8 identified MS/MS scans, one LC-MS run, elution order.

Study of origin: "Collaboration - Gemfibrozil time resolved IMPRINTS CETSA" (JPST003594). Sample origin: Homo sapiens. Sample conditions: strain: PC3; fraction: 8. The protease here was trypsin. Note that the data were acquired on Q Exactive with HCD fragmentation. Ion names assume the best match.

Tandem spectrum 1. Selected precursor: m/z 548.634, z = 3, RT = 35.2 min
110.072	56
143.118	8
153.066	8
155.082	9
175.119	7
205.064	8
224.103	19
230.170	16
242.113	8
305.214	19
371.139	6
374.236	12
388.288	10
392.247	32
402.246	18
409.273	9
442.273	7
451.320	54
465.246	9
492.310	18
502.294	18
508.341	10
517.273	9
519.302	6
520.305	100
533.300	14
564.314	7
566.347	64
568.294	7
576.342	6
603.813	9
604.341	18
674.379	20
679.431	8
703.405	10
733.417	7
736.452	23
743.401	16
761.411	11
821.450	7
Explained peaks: 451.320 y1 +K(+304.21), 566.347 y2 +D, 679.431 y3 +L, 736.452 y4 +G, 392.247 b1 +(+304.21)-S, 520.305 b2 +Q, 674.379 b4 +PG, 761.411 b5 +S, 502.294 b2-18, 743.401 b5-18, 492.310 a2, 733.417 a5, 155.082 internal PG, 205.064 internal M(+15.99)G, 224.103 internal PGS-18, 242.113 internal PGS, 305.214 intact tag
Peptide: (+304.21)-SQPGSM(+15.99)GLDK(+304.21) 0.99
Protein match: Multiple coagulation factor deficiency protein 2 (MCFD2, Q8NI22); Taxon: Homo sapiens; Specificity: one end was not made by the enzyme

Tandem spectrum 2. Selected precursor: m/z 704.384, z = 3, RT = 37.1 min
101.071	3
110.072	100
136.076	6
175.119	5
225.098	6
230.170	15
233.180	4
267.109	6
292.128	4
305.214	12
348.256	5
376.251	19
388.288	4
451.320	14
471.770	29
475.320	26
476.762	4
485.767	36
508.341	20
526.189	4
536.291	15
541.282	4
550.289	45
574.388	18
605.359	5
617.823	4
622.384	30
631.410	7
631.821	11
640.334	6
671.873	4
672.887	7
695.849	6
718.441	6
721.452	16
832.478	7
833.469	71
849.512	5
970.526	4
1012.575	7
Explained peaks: 451.320 y1 +K(+304.21), 508.341 y2 +G, 622.384 y3 +N, 721.452 y4 +V, 849.512 y5 +Q, 1012.575 y6 +Y, 376.251 b1 +(+304.21)-A, 475.320 b2 +V, 574.388 b3 +V, 631.410 b4 +G, 718.441 b5 +S, 833.469 b6 +D, 970.526 b7 +H, 485.767 b7(2+), 550.289 b8(2+) +E, 631.821 b9(2+) +Y, 695.849 b10(2+) +Q, 605.359 y3-17, 832.478 y5-17, 476.762 b7-18(2+), 541.282 b8-18(2+), 348.256 a1, 267.109 internal HE, 292.128 internal YQ, 101.071 imm(Q), 110.072 imm(H), 136.076 imm(Y), 305.214 intact tag
Peptide: (+304.21)-AVVGSDHEYQVNGK(+304.21) 0.99
Protein match: Septin-9 (SEPTIN9, Q9UHD8); Taxon: Homo sapiens; Specificity: one end was not made by the enzyme

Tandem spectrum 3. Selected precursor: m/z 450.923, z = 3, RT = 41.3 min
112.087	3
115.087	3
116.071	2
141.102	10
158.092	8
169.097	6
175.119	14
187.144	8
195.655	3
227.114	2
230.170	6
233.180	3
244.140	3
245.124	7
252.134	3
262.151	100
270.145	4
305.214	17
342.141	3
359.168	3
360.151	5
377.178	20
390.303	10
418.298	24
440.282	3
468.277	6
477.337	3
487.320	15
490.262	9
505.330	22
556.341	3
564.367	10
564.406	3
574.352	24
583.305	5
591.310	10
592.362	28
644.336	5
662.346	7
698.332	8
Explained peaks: 175.119 y1 +R, 262.151 y2 +S, 377.178 y3 +N(+0.98), 490.262 y4 +L, 591.310 y5 +T, 662.346 y6 +A, 418.298 b1 +(+304.21)-L, 505.330 b2 +S, 592.362 b3 +S, 158.092 y1-17, 244.140 y2-18, 245.124 y2-17, 359.168 y3-18, 360.151 y3-17, 644.336 y6-18, 487.320 b2-18, 574.352 b3-18, 390.303 a1, 477.337 a2, 564.367 a3, 141.102 internal PA-28, 169.097 internal PA, 252.134 internal PAT-18, 270.145 internal PAT, 112.087 imm(R-17), 305.214 intact tag
Peptide: (+304.21)-LSSPATLN(+0.98)SR 0.99
Protein match: Trypsin (P00761); Taxon: Sus scrofa

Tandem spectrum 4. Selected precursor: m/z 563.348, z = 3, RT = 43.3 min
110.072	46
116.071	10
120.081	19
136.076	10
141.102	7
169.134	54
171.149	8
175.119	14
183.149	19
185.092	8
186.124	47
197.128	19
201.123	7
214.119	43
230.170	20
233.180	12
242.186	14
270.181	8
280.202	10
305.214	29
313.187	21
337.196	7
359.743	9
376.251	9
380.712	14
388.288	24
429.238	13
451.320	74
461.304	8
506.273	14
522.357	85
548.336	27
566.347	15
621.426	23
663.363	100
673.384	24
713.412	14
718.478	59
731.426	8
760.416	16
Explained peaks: 451.320 y1 +K(+304.21), 522.357 y2 +A, 621.426 y3 +V, 718.478 y4 +P, 359.743 y4(2+), 548.336 b2 +DK(+304.21), 663.363 b3 +D, 760.416 b4 +P, 380.712 b4(2+), 429.238 b5(2+) +P, 169.134 internal PV-28, 197.128 internal PV, 305.214 intact tag
Peptide: DK(+304.21)DPPIPVAK(+304.21) 0.99
Protein match: Protein disulfide-isomerase A4 (PDIA4, P13667); Taxon: Homo sapiens

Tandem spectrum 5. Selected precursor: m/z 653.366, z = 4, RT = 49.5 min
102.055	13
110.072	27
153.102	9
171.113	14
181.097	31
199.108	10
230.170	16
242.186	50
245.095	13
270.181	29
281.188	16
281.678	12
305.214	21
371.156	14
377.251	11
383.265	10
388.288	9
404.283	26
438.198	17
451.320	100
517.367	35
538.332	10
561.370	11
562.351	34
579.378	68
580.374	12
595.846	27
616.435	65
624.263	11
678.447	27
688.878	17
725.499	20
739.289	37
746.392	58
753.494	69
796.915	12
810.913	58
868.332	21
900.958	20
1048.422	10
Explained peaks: 451.320 y1 +K(+304.21), 579.378 y2 +Q, 678.447 y3 +V, 404.283 b1 +(+304.21)-V, 517.367 b2 +L, 616.435 b3 +V, 753.494 b4 +H, 377.251 b4(2+), 538.332 b7(2+) +PPQ, 595.846 b8(2+) +D, 688.878 b10(2+) +GE, 746.392 b11(2+) +D, 810.913 b12(2+) +E, 561.370 y2-18, 562.351 y2-17, 281.678 y2-17(2+), 900.958 b14-18(2+), 725.499 a4, 171.113 internal PT-28, 181.097 internal PT-18, 199.108 internal PT, 438.198 internal PPQD, 624.263 internal PPQDGE, 102.055 imm(E), 110.072 imm(H), 305.214 intact tag
Peptide: (+304.21)-VLVHPPQDGEDEPTLVQK(+304.21) with an M+1 precursor 0.99
Protein match: ATP-dependent Clp protease proteolytic subunit, mitochondrial (CLPP, Q16740); Taxon: Homo sapiens

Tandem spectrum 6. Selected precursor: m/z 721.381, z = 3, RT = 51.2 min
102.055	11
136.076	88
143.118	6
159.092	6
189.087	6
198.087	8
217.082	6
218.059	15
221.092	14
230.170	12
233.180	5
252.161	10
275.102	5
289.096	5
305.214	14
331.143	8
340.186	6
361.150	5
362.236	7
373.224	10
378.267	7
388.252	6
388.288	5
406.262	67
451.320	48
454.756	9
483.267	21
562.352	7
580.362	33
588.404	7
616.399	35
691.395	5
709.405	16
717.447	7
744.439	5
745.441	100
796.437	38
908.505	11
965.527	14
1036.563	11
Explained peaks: 451.320 y1 +K(+304.21), 580.362 y2 +E, 709.405 y3 +E, 796.437 y4 +S, 406.262 b1 +(+304.21)-T, 616.399 b3 +PL, 745.441 b4 +E, 908.505 b5 +Y, 965.527 b6 +G, 1036.563 b7 +A, 562.352 y2-18, 691.395 y3-18, 378.267 a1, 588.404 a3, 717.447 a4, 189.087 internal SE-28, 217.082 internal SE, 218.059 internal C(+57.02)G, 221.092 internal YG, 289.096 internal GAC(+57.02), 331.143 internal C(+57.02)GL, 340.186 internal PLE, 102.055 imm(E), 136.076 imm(Y), 305.214 intact tag
Peptide: (+304.21)-TPLEYGAC(+57.02)GLSEEK(+304.21) 0.99
Protein match: Thioredoxin reductase 1, cytoplasmic (TXNRD1, Q16881); Taxon: Homo sapiens; Specificity: one end was not made by the enzyme

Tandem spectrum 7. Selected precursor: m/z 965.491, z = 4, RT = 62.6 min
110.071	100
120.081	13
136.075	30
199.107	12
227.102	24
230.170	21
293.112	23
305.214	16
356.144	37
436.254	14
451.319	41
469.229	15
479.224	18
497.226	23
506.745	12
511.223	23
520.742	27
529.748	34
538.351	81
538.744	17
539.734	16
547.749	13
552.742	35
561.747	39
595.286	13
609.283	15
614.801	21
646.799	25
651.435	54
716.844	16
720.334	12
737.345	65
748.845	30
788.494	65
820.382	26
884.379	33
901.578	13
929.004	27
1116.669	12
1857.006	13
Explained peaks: 451.319 y1 +K(+304.21), 538.351 y2 +S, 651.435 y3 +L, 788.494 y4 +H, 901.578 y5 +I, 1116.669 y7 +TN, 1857.006 y14, 929.004 y14(2+), 436.254 b1 +(+304.21)-M, 737.345 b4 +GED, 884.379 b5 +M(+15.99), 511.223 b6(2+) +H, 561.747 b7(2+) +T, 646.799 b9(2+) +IG, 720.334 b10(2+) +F, 748.845 b11(2+) +G, 820.382 b5-64, 552.742 b7-18(2+), 609.283 b8-18(2+), 199.107 internal PE-28, 227.102 internal PE, 293.112 internal YE, 356.144 internal PEE, 469.229 internal PEEL, 110.071 imm(H), 120.081 imm(F), 136.075 imm(Y), 305.214 intact tag
Peptide: (+304.21)-MGEDM(+15.99)HTIGFGIYEVPEELSGQTNIHLSK(+304.21) with an M+2 precursor 0.99
Protein match: Calpain-2 catalytic subunit (CAPN2, P17655); Taxon: Homo sapiens

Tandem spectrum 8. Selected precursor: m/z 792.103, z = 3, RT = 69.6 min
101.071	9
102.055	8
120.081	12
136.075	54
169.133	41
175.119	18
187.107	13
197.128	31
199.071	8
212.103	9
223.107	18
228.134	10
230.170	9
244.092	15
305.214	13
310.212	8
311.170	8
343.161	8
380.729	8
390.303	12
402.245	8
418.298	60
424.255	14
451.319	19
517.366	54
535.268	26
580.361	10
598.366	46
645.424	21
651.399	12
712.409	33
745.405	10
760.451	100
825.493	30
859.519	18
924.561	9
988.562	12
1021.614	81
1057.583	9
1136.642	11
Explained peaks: 175.119 y1 +R, 402.245 y3 +LN, 598.366 y5 +PV, 712.409 y6 +N, 825.493 y7 +L, 924.561 y8 +V, 1021.614 y9 +P, 1136.642 y10 +D, 418.298 b1 +(+304.21)-L, 517.366 b2 +V, 645.424 b3 +Q, 760.451 b4 +D, 859.519 b5 +V, 988.562 b6 +E, 1057.583 b7-18, 390.303 a1, 169.133 internal PV-28, 197.128 internal PV, 212.103 internal NP, 228.134 internal VQ, 244.092 internal QD, 310.212 internal PVL, 311.170 internal NPV, 343.161 internal VQD, 424.255 internal PVLN, 101.071 imm(Q), 102.055 imm(E), 136.075 imm(Y), 305.214 intact tag
Peptide: (+304.21)-LVQDVESYDPVLNPVLNR 0.99
Protein match: Cytoplasmic dynein 1 heavy chain 1 (DYNC1H1, Q14204); Taxon: Homo sapiens; Specificity: one end was not made by the enzyme